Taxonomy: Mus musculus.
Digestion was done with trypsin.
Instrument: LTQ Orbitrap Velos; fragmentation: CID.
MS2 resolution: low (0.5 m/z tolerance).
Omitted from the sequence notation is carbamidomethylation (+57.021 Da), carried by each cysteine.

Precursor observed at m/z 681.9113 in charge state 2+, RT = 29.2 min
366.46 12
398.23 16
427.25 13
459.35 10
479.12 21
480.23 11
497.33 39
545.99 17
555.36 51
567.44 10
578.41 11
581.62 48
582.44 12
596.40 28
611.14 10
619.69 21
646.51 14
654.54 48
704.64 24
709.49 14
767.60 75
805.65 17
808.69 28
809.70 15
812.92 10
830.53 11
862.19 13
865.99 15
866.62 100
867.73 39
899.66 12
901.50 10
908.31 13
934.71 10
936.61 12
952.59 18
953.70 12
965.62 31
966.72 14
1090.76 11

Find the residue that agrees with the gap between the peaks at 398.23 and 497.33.
The interval measures 99.10 and matches valine (V), residue mass 99.07.

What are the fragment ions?
398.23 b(5) | 427.25 y(3) | 497.33 b(6) | 555.36 y(4) | 578.41 b(7)-18 | 581.62 y(10)^2+ | 596.40 b(7) | 654.54 y(5) | 709.49 b(8) | 767.60 y(6) | 808.69 b(9) | 809.70 b(9) 13C | 866.62 y(7) | 867.73 y(7) 13C | 936.61 b(10) | 965.62 y(8) | 966.72 y(8) 13C

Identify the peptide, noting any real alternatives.
SGGPVVVLVQLER(+10.01)
Estimated confidence: secure
Next best: -

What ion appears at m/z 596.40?
The peak at m/z 596.40 is b(7): the first 7 residues (SGGPVVV), charge 1+.

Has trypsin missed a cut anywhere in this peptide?
No, none.